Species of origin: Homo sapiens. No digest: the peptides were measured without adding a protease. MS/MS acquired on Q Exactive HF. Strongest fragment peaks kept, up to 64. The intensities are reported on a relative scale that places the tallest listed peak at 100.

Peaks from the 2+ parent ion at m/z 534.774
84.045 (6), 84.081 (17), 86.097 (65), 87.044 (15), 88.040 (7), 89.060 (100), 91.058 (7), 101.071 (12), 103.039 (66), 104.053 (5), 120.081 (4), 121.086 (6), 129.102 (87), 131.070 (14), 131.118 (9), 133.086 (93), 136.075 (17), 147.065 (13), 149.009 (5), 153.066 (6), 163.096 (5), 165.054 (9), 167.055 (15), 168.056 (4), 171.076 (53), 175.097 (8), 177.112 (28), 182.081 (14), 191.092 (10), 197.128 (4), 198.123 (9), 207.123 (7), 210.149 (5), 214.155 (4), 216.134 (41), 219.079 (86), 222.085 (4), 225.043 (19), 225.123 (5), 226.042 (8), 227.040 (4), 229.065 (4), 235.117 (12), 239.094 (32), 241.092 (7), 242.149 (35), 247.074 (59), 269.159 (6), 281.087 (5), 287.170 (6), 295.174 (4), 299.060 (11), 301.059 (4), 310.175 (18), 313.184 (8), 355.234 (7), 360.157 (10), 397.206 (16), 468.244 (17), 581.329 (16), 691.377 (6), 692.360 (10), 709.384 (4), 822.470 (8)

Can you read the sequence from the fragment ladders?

The 2+ precursor at m/z 534.774 corresponds to a neutral mass of 1067.533 Da.

y ions in order from the C-terminus, measured from water plus a proton (19.018):
y1 182.081: +163.063 = Y
y2 310.175: +128.094 = K
y3 397.206: +87.031 = S
y4 468.244: +71.038 = A
y5 581.329: +113.085 = L/I
y6 709.384: +128.055 = Q
y7 822.470: +113.086 = L/I
The last y ion falls 246.07 short of MH+, which corresponds to tentatively D + M, order unknown

b series read N-terminus first; origin at a proton (1.007):
b2 247.074: +246.067 = tentatively D + M, order unknown
b3 360.157: +113.083 = L/I

These singly charged ions give only part of the sequence: <gap 246.067>LQLASKY. L stands for leucine or isoleucine, which have the same mass.

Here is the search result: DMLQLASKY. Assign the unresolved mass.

246.067 = DM (calculated 246.067)
Peptide mass: 1067.532 Da (calculated).

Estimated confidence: 99%
Peak labels: {"a2": 219.079, "imm. L/I": 86.097, "b2": 247.074, "y2": 310.175, "imm. K-NH3": 84.081, "imm. Y": 136.075, "y4": 468.244, "y5": 581.329, "y3": 397.206, "y1": 182.081, "imm. Q": 101.071, "y6-NH3": 692.360, "b3": 360.157, "y7": 822.470, "int(QLA)": 313.184, "a1": 88.040, "int(LQL)": 355.234, "imm. Q-NH3": 84.045, "int(ASK)": 287.170, "y6-H2O": 691.377, "int(ASK-H2O)": 269.159, "imm. M": 104.053, "b2-H2O": 229.065, "y6": 709.384}